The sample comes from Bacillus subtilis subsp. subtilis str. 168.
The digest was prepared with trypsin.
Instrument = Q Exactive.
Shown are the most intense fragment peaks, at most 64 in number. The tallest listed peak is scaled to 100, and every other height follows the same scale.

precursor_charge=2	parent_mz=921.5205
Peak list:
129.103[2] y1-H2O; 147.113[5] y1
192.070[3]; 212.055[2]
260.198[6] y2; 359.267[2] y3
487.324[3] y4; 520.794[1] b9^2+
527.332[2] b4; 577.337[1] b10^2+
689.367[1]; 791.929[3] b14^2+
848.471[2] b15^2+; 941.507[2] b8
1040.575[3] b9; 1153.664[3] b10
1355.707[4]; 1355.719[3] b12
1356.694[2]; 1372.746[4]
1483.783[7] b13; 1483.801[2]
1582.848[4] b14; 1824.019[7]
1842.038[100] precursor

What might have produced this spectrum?
1. RKIEEEGVVLSDQVLK: 99%

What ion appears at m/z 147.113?
For m/z 147.113, the assignment is y1: the last residue (K), charge 1+.

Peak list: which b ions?
b4, b8, b9, b10, b12, b13, b14 and b15.